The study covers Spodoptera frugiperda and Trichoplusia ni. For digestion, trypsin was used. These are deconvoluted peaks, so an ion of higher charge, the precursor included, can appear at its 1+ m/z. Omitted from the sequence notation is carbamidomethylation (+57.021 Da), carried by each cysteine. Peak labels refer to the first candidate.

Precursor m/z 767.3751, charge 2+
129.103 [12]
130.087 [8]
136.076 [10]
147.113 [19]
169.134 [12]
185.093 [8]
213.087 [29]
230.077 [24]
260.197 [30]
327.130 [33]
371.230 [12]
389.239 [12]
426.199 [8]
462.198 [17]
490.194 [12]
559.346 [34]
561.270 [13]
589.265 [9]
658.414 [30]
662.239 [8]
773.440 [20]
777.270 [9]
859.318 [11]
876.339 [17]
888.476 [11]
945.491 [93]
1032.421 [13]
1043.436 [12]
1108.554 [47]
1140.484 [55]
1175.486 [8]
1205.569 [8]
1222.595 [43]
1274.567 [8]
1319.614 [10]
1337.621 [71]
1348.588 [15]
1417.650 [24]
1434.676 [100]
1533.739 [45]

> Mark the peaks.
147.113 is y1 +K, 260.197 is y2 +L, 389.239 is y3 +E, 559.346 is y5 +GL, 658.414 is y6 +V, 773.440 is y7 +D, 888.476 is y8 +D, 945.491 is y9 +G, 1108.554 is y10 +Y, 1222.595 is y11 +N, 1337.621 is y12 +D, 1434.676 is y13 +P, 426.199 is b4, 589.265 is b5 +Y, 876.339 is b8 +GDD, 1032.421 is b10 +VG, 1274.567 is b12 +LE, 129.103 is y1-H2O, 130.087 is y1-NH3, 371.230 is y3-H2O, 1205.569 is y11-NH3, 1319.614 is y12-H2O, 1417.650 is y13-NH3, 859.318 is b8-NH3, 169.134 is a2, 561.270 is a5, 1533.739 is prec, 185.093 is internal PD-CO, 213.087 is internal PD, 230.077 is internal DN, 327.130 is internal PDN, 490.194 is internal PDNY, 662.239 is internal PDNYGD, 136.076 is immonium Y

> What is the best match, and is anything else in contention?
VPDNYGDDVGLELK
Confidence: firm

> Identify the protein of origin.
DNA helicase (LOC118273940, A0A2H1W000, Spodoptera frugiperda), residues 362 to 375 (other genes whose proteins hold it: 1).

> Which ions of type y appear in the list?
y1, y2, y3, y5, y6, y7, y8, y9, y10, y11, y12 and y13.